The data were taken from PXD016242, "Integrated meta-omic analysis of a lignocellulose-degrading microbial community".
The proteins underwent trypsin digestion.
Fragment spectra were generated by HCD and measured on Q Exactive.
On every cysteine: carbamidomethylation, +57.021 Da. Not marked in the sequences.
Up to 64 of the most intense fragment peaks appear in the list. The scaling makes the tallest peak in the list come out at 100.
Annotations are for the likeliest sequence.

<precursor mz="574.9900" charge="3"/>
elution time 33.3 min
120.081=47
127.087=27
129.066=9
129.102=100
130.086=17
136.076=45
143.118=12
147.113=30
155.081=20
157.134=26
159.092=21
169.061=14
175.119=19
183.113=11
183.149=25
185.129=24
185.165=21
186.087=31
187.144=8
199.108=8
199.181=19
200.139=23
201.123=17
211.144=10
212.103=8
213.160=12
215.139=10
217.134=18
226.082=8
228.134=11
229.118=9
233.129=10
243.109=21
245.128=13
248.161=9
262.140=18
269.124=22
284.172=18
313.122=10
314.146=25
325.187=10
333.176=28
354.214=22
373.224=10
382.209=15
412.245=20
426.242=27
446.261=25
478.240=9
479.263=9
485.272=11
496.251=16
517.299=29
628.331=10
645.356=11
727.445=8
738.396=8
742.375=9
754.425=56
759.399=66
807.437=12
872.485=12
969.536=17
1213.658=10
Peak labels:
- 147.113: y(1) +K
- 262.140: y(2) +D
- 333.176: y(3) +A
- 446.261: y(4) +L
- 517.299: y(5) +A
- 645.356: y(6) +Q
- 759.399: y(7) +N
- 872.485: y(8) +I
- 969.536: y(9) +P
- 485.272: y(9)++
- 1213.658: y(11) +PF
- 155.081: b(2) +GP
- 269.124: b(3) +N
- 382.209: b(4) +I
- 754.425: b(7) +KPF
- 426.242: b(8)++ +P
- 129.102: y(1)-H2O
- 130.086: y(1)-NH3
- 628.331: y(6)-NH3
- 742.375: y(7)-NH3
- 127.087: a(2)
- 354.214: a(4)
- 157.134: AL-CO internal
- 183.149: PI-CO internal
- 185.129: AL internal
- 200.139: NI-CO internal
- 211.144: PI internal
- 212.103: PN internal
- 217.134: PF-CO internal
- 228.134: NI internal
- 243.109: NQ internal
- 245.128: PF internal
- 314.146: NQA internal
- 325.187: PNI internal
- 373.224: KPF internal
- 120.081: F immonium
Call: GPNIKPFPINQALADK (confidence 99%)
Elemental formula: C79H127N21O22 | Theoretical neutral mass: 1721.9465 Da | Precursor error: +1.0 ppm | Matched intensity: 68% | Backbone bonds with an ion: 13 of 15 | Protein's organism: Acetivibrio thermocellus